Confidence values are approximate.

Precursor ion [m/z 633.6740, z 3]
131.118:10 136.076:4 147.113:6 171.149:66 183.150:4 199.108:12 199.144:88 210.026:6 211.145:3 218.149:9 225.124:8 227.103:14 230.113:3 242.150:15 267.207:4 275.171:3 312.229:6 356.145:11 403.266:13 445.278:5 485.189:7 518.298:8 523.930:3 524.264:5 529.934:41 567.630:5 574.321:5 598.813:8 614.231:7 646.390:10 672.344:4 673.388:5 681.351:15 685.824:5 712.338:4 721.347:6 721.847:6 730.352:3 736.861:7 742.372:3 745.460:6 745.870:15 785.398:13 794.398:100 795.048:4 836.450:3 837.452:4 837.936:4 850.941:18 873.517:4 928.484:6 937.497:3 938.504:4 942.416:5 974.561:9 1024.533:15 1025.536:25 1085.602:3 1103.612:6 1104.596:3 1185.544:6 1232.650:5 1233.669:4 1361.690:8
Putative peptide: VVIPEEEETQVKDGKAK (99%)
Mods: none; Chemical formula: C82H139N21O30; Calculated monoisotopic mass: 1897.9997 Da; Backbone bonds with an ion: 14 of 16; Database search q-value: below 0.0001; Organism: Staphylococcus aureus; Neutral mass: 1898.000 Da
Fragment matches:
147.113 → y1
171.149 → a2
183.150 → int. IP-CO
199.108 → int. PE-CO
199.144 → b2
211.145 → int. IP
218.149 → y2
227.103 → int. PE
230.113 → int. TQ
312.229 → b3
356.145 → int. PEE
403.266 → y4
485.189 → int. PEEE
518.298 → y5
529.934 → y14+++
567.630 → y15+++
614.231 → int. PEEEE
646.390 → y6
672.344 → y12-H2O++
681.351 → y12++
736.861 → y13-H2O++
745.460 → y7
745.870 → y13++
785.398 → y14-H2O++
794.398 → y14++
850.941 → y15++
873.517 → y8
974.561 → y9
1085.602 → y10-H2O
1103.612 → y10
1232.650 → y11
1361.690 → y12

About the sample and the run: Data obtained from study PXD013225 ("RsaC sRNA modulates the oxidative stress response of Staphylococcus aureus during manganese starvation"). Sample origin: Staphylococcus aureus. Digestion was done with trypsin.